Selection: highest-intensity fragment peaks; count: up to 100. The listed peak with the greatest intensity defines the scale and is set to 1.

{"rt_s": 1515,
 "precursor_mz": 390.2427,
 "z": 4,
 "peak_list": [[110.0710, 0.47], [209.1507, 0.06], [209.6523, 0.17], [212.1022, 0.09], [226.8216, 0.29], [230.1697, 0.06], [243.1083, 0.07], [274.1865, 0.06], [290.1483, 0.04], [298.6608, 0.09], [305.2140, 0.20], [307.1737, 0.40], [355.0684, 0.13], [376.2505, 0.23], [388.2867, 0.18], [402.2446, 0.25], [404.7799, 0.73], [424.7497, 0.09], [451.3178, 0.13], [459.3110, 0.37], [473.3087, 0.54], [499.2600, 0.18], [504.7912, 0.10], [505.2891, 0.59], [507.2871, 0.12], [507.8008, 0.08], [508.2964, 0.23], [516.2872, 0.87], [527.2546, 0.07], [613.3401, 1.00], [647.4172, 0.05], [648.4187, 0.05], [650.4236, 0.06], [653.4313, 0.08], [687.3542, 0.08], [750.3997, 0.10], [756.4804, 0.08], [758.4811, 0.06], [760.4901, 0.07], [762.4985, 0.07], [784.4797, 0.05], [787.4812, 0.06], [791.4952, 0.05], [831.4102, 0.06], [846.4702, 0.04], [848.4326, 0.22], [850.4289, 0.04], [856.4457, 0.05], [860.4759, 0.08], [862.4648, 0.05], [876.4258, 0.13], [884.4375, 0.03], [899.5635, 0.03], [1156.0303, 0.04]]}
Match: (+304.21)-AK(+304.21)HPNQVR - 0.99
Mods: a TMTpro tag on the N-terminus and a TMTpro tag on K2; Precursor error: +1.3 ppm; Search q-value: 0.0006; Protein's organism: Bdellovibrio bacteriovorus; Observed mass: 1556.942 Da; Order not shown by the fragments: V7-R8
Peak labels: imm. H at 110.0710; int. PN at 212.1022; int. NQ at 243.1083; y2 at 274.1865; y5-17(2+) at 298.6608; whole tag at 305.2140; y5(2+) at 307.1737; b1 at 376.2505; y3 at 402.2446; b2(2+) at 404.7799; b3(2+) at 473.3087; y4-17 at 499.2600; y4 at 516.2872; y5 at 613.3401; y6 at 750.3997

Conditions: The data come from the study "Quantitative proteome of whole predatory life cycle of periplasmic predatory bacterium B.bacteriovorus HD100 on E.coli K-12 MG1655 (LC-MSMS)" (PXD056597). The sample was sourced from Bdellovibrio bacteriovorus HD100. Sample conditions: strain: HD100 and K-12 MG1655; material: cell pellet; genotype: wild type; medium: Ca/HEPES buffer. Digestion enzyme: trypsin. Source instrument: Orbitrap Fusion Lumos.